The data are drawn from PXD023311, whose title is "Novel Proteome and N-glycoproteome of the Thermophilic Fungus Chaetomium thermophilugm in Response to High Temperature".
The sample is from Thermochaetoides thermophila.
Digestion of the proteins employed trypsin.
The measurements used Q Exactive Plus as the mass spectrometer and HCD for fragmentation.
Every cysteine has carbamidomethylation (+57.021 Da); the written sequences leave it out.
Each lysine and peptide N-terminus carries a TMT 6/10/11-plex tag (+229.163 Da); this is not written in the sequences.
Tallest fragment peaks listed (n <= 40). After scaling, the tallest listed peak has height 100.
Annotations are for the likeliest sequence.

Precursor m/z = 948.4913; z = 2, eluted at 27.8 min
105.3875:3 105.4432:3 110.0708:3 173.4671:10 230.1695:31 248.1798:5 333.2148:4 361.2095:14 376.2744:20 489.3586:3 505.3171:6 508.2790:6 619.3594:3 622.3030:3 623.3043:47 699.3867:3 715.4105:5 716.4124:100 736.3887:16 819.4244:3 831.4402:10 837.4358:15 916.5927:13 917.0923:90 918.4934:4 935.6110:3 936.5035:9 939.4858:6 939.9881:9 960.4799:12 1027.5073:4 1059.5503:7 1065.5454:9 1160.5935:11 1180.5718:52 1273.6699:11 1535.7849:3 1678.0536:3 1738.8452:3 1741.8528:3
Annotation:
- y1 +K, 376.2744
- y2 +E, 505.3171
- y3 +N, 619.3594
- y4 +P, 716.4124
- y5 +D, 831.4402
- y6 +E, 960.4799
- y7 +V, 1059.5503
- y8 +T, 1160.5935
- y9 +I, 1273.6699
- y11 +FD, 1535.7849
- b1 +M, 361.2095
- b2 +F, 508.2790
- b3 +D, 623.3043
- b4 +I, 736.3887
- b5 +T, 837.4358
- b6 +V, 936.5035
- b7 +E, 1065.5454
- b8 +D, 1180.5718
- y4-NH3, 699.3867
- b5-H2O, 819.4244
- b6-H2O, 918.4934
- a1, 333.2148
- prec-H2O^2, 939.4858
- tag ion, 230.1695
- prec-H2O^2 isotope, 939.9881
Shortlist: {"MFDITVEDPNEK": "99%"}
Mods: only the fixed ones; Intensity explained: 73%; Bond coverage: 11 of 11